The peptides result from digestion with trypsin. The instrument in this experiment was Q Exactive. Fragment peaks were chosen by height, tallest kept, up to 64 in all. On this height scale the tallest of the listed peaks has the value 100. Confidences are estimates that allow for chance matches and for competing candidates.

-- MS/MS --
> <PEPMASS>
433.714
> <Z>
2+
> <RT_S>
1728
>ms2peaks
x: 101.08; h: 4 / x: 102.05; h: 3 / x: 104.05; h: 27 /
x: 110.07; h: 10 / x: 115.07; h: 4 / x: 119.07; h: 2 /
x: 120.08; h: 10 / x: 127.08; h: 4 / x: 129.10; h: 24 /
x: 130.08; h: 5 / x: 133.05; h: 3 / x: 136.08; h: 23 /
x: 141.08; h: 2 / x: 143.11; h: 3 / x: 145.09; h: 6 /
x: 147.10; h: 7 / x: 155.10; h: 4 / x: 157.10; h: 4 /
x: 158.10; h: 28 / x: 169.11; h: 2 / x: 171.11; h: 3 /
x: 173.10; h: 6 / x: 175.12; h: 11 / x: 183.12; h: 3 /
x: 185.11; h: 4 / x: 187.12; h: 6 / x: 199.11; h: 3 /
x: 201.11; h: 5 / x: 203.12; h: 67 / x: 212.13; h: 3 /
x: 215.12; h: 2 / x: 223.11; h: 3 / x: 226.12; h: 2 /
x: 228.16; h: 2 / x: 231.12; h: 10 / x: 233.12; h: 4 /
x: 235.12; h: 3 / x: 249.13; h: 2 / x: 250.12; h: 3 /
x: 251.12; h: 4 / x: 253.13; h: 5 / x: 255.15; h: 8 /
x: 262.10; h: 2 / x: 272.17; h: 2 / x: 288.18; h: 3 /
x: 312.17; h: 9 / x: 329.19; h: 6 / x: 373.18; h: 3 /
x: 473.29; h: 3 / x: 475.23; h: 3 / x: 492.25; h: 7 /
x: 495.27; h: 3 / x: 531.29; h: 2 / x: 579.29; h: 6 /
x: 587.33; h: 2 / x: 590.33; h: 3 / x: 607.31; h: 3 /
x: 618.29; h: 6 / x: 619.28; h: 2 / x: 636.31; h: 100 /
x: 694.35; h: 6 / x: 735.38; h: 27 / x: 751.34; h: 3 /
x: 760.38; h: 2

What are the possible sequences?
1) MVGSYGPR (prob. 99%)

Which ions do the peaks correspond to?
ion	m/z
y(6)	636.31
a(2)	203.12
imm. M	104.05
y(7)	735.38
imm. Y	136.08
y(1)	175.12
b(2)	231.12
y(3)-NH3	312.17
y(2)-NH3	255.15
y(4)	492.25
y(3)	329.19
y(6)-H2O	618.29
y(5)	579.29
y(4)-NH3	475.23
y(6)-NH3	619.28
y(2)	272.17

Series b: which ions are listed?
b2.

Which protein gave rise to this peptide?
Rho GDP-dissociation inhibitor 1 (ARHGDIA, P52565), residues 145 to 152; the same sequence is also encoded elsewhere (other genes: 1).

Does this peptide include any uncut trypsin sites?
None present.